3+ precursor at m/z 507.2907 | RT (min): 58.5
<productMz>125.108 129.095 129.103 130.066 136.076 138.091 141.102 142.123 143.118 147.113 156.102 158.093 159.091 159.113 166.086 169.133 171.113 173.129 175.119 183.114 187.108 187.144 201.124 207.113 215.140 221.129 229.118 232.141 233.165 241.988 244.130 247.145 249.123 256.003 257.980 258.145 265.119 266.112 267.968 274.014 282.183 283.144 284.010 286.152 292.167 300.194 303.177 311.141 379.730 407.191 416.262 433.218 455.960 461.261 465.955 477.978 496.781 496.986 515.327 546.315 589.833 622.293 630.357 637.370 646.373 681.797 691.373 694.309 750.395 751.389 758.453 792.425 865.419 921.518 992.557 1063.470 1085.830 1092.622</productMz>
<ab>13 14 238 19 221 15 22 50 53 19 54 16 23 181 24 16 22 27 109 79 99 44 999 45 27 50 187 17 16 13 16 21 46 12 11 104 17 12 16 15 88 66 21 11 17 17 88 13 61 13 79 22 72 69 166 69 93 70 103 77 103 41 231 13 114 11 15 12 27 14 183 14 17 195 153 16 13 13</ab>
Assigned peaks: 136.076: Imm-Y | 143.118: internal VA-CO | 158.093: y1-NH3+ | 159.113: internal SV-CO | 171.113: internal VA | 175.119: y1+ | 187.108: internal SV | 201.124: a2+ | 229.118: b2+ | 244.130: internal KN(+0.98) | 258.145: internal SVA | 282.183: internal LSV-H2O | 286.152: y3-NH3+ | 292.167: internal YK | 300.194: internal LSV | 303.177: y3+ | 379.730: y7++ | 407.191: internal YKN(+0.98) | 416.262: y4+ | 461.261: y8++ | 496.781: y9++ | 515.327: y5+ | 546.315: y10++ | 589.833: y11++ | 630.357: y6+ | 637.370: y12-H2O++ | 646.373: y12++ | 758.453: y7+ | 921.518: y8+ | 992.557: y9+
Match: N(+0.98)LLSVAYKN(+0.98)VIGAR (firm, 98%)
Mods: deamidation on N1 and deamidation on N9 | Calculated monoisotopic mass: 1518.8406 Da | Intensity explained: 69% | Bond coverage: 11 of 13 | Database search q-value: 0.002 | Protein: 14-3-3 protein epsilon (YWHAE, P62258) | Location: 43-56 | Observed mass: 1518.850 Da | Stretches of unproven order: N1-L2, G12-A13

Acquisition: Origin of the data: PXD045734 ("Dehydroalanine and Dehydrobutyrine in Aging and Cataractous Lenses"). The origin of the sample is Homo sapiens. The protease here was trypsin. Spectra were recorded on Q Exactive using HCD fragmentation.